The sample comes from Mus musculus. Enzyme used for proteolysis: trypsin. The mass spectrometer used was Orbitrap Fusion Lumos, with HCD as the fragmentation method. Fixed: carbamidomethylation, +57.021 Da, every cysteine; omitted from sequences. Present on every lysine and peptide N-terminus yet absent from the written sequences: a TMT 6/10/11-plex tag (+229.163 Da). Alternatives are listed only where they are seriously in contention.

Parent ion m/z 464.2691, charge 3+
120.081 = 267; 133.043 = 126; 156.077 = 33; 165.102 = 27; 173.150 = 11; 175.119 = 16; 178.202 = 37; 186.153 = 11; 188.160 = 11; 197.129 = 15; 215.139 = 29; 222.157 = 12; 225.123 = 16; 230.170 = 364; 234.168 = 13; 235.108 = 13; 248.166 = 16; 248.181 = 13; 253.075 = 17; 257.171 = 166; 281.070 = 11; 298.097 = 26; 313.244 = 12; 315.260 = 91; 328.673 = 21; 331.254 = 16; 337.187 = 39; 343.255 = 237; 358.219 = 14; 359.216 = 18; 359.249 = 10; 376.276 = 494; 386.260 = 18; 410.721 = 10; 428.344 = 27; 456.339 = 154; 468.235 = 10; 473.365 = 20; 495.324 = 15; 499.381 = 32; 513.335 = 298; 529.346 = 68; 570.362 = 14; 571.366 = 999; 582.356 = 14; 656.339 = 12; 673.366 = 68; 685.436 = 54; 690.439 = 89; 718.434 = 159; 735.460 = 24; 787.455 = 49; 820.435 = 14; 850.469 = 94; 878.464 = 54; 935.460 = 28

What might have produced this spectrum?
LIDFCHK [99%]

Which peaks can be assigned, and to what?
[(376.276, "y1"), (513.335, "y2"), (257.171, "y2++"), (673.366, "y3"), (337.187, "y3++"), (820.435, "y4"), (410.721, "y4++"), (935.460, "y5"), (468.235, "y5++"), (343.255, "b1"), (456.339, "b2"), (571.366, "b3"), (718.434, "b4"), (878.464, "b5"), (359.249, "y1-NH3"), (495.324, "y2-H2O"), (656.339, "y3-NH3"), (328.673, "y3-NH3++"), (315.260, "a1"), (428.344, "a2"), (690.439, "a4"), (850.469, "a5"), (298.097, "int. CH"), (120.081, "imm F"), (133.043, "imm C(cam)"), (230.170, "intact tag")]

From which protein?
1,5-anhydro-D-fructose reductase (Akr1e2, Q9DCT1), residues 187 to 193; the same sequence is also encoded elsewhere (other genes: 1).

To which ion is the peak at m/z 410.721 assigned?
The peak at m/z 410.721 is assigned to y4++, which represents the last 4 residues (FCHK), charge 2+.

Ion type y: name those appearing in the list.
y1, y2, y3, y4 and y5.